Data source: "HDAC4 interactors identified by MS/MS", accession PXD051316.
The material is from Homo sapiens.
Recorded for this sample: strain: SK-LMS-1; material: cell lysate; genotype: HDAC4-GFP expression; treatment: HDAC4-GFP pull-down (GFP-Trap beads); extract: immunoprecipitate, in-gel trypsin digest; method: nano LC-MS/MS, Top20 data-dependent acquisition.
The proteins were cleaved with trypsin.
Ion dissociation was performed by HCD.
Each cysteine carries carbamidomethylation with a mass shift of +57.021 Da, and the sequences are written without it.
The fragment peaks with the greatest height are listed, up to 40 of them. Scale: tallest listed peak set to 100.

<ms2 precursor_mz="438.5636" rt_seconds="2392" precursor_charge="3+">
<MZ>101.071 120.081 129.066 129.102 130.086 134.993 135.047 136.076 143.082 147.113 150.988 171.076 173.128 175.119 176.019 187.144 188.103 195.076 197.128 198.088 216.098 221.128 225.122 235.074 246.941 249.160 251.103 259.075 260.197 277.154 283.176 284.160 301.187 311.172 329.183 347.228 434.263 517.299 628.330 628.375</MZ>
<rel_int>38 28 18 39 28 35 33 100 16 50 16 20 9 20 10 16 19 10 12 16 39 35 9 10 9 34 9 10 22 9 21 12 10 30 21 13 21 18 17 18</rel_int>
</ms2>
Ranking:
* NTLYLQM[Oxidation]SSLK [confident, 99%]
Modified residues: oxidation on M7
Formula: C57H96N14O19S
Precursor mass error: -0.5 ppm
Intensity explained: 57%
Backbone bonds with an ion: 6 of 10
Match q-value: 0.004
Observed mass: 1312.669 Da
Order not fixed by the main ion series: N1-T2, Y4-M7
Fragment assignments: [(101.071, "immonium Q"), (129.102, "y1-H2O"), (130.086, "y1-NH3"), (136.076, "immonium Y"), (147.113, "y1"), (188.103, "a2"), (198.088, "b2-H2O"), (216.098, "b2"), (235.074, "internal M[Oxidation]S"), (249.160, "internal LY-CO"), (260.197, "y2"), (277.154, "internal LY"), (301.187, "a3"), (311.172, "b3-H2O"), (329.183, "b3"), (347.228, "y3"), (434.263, "y4"), (517.299, "y5-CH4SO")]